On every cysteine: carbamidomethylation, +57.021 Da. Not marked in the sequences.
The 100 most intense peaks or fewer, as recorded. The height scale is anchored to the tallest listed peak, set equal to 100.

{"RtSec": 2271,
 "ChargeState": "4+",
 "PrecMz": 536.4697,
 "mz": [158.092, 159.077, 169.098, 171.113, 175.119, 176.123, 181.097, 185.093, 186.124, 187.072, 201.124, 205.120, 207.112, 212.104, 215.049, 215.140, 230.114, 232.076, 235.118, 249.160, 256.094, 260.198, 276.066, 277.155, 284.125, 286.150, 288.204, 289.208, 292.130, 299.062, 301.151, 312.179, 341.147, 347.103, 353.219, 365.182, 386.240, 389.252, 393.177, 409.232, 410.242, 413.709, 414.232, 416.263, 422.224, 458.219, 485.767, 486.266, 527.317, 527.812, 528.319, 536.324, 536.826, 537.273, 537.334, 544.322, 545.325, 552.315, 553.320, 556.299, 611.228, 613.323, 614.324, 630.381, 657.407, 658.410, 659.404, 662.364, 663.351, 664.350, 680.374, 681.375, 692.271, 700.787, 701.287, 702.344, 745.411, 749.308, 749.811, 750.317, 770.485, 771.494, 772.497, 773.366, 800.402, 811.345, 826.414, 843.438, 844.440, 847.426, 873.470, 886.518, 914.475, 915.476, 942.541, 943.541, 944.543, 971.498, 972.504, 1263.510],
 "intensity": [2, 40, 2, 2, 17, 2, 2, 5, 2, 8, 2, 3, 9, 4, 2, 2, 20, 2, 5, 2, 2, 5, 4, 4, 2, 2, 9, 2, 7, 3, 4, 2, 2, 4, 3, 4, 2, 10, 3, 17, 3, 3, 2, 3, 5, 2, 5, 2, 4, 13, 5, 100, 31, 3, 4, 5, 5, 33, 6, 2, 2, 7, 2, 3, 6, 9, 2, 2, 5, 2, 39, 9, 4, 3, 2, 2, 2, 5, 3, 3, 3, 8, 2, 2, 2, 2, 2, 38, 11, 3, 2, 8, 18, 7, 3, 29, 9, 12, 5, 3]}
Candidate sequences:
#1 GEACDIPHCTDNCGFPHR [0.99]
Formula: C86H127N29O30S3; Mass error: +1.5 ppm; Share of listed intensity explained: 20%; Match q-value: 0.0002; Protein match: Attractin (ATRN, O75882); Organism: Homo sapiens; Observed mass: 2141.850 Da
What each peak is: 175.119 y1; 312.179 y2; 409.232 y3; 205.120 y3^2+; 556.299 y4; 613.323 y5; 1263.510 y10; 700.787 y11^2+; 749.308 y12^2+; 187.072 b2; 158.092 y1-NH3; 692.271 y11-NH3^2+; 159.077 a2; 230.114 a3; 347.103 internal-ACD; 611.228 internal-PHCTD; 176.123 y1 M+1; 614.324 y5 M+1; 701.287 y11^2+ M+1; 749.811 y12^2+ M+1; 750.317 y12^2+ M+2
Probably co-isolated: TGAYQYTIR [z=2] - 288.204 y2; 389.252 y3; 393.177 b4; 552.315 y4; 680.374 y5; 843.438 y6; 914.475 y7; 971.498 y8

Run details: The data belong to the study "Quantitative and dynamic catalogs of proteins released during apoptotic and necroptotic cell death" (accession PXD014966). The biological material was derived from Homo sapiens. Experimental condition: time: 7 h; method: label-free. Protease: trypsin. Fragmentation: HCD.